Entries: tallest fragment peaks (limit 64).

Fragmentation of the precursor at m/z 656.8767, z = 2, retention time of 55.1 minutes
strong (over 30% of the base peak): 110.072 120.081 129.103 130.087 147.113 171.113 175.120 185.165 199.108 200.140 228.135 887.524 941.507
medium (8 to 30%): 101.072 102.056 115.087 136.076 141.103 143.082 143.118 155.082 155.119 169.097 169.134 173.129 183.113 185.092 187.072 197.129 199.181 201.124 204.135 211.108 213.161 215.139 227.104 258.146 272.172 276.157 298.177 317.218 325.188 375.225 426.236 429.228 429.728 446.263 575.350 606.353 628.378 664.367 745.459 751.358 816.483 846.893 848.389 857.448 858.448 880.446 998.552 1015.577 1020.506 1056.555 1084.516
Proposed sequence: TPVQAAAVSIVEK (0.99)
Modified residues: none; Calculated monoisotopic mass: 1311.7398 Da; Error: -0.7 ppm; Explained intensity: 35%; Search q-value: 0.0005; Protein match: Msx2-interacting protein (SPEN, Q96T58); Order not fixed by the main ion series: A7-V8, S9-I10
Peak labels:
| m/z | ion |
|---|---|
| 101.07 | imm(Q) |
| 102.06 | imm(E) |
| 129.10 | y1-H2O |
| 130.09 | y1-NH3 |
| 147.11 | y1 |
| 171.11 | a2 |
| 199.11 | b2 |
| 258.15 | y2-H2O |
| 276.16 | y2 |
| 298.18 | b3 |
| 325.19 | internal PVQ |
| 375.23 | y3 |
| 426.24 | b4 |
| 575.35 | y5 |
| 606.35 | y12^2+ |
| 745.46 | y7 |
| 816.48 | y8 |
| 887.52 | y9 |
| 998.55 | y10-NH3 |
| 1015.58 | y10 |

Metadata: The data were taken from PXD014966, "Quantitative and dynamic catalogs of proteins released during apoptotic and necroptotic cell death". Origin (species): Homo sapiens. Conditions of this sample: treatment: vehicle (DMSO); time: 7 h; method: label-free. Protein cleavage by trypsin. Fragmentation technique: HCD.